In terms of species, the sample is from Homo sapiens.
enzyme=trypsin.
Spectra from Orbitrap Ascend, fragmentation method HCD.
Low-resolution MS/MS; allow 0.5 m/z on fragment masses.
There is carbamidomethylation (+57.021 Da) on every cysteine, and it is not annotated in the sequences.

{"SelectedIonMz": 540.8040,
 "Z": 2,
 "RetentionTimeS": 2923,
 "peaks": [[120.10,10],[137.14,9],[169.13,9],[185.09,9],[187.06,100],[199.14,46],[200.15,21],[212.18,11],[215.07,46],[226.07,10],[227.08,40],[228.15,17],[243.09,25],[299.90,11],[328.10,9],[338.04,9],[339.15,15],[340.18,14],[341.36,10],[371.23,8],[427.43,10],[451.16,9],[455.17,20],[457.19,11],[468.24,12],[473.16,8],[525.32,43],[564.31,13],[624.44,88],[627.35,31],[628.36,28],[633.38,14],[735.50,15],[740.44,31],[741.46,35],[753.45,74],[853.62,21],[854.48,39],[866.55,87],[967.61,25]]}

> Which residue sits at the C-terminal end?
It is lysine (K).

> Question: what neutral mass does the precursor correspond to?
With 1.00728 as the proton mass, (m/z − 1.00728) × 2 = 1079.593 Da.

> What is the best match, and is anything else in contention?
DVLEVGELAK[Label:13C(6)15N(2)] - 99%

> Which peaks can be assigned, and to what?
226.07 y2, 339.15 y3, 468.24 y4, 525.32 y5, 624.44 y6, 753.45 y7, 866.55 y8, 215.07 b2, 328.10 b3, 457.19 b4, 137.14 y1-H2O, 735.50 y7-H2O, 187.06 a2

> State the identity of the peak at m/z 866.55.
The signal at m/z 866.55 corresponds to y8, namely the last 8 residues (LEVGELAK), charge 1+.